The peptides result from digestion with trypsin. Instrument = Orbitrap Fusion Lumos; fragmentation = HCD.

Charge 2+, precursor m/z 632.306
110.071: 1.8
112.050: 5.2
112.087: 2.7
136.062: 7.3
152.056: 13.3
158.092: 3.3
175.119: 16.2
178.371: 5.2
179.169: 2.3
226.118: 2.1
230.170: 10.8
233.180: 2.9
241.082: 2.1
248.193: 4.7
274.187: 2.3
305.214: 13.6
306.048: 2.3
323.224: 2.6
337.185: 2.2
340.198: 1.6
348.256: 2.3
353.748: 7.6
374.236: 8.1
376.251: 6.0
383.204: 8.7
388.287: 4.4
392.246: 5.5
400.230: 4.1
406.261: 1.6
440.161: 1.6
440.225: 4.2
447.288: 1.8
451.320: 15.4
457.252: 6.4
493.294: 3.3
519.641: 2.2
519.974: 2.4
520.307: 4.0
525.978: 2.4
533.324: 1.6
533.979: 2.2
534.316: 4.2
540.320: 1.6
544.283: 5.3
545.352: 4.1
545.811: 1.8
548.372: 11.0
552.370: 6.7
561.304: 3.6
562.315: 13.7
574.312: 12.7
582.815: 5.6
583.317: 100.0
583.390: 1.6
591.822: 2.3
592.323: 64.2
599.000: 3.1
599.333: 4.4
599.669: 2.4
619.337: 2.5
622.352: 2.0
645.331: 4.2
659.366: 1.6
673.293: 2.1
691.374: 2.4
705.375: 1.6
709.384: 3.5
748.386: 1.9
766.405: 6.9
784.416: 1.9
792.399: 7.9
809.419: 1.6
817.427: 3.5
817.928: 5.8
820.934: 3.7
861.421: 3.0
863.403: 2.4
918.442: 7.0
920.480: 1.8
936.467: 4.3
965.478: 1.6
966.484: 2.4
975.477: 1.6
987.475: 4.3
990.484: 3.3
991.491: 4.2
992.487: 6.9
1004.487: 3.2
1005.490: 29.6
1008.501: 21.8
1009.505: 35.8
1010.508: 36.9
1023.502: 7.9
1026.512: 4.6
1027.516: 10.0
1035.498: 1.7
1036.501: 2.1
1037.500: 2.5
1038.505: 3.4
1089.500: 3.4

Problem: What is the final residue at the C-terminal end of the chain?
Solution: R, arginine.

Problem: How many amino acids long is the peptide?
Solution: 9 residues long.

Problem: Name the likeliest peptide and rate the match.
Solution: [+304.2071]-S[+79.9663]FTSGPGAR [0.98]

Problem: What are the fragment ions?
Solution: 112.087: Imm-R-NH3, 158.092: y1-NH3, 175.119: y1, 226.118: int(PGA), 305.214: whole tag, 383.204: y4-NH3, 400.230: y4, 440.225: y5-NH3, 457.252: y5, 544.283: y6, 583.317: parent-H3PO4 2+, 622.352: b3-H3PO4, 645.331: y7, 709.384: b4-H3PO4, 766.405: b5-H3PO4, 792.399: y8, 920.480: b7-H3PO4, 1089.500: b8

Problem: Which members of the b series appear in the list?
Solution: b8.

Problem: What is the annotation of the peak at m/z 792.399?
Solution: You are looking at y8 at m/z 792.399, which corresponds to the last 8 residues (FTSGPGAR), charge 1+.

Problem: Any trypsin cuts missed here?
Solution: None.

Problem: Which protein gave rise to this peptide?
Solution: Keratin, type II cytoskeletal 8 (Krt8, P11679), residues 24 to 32.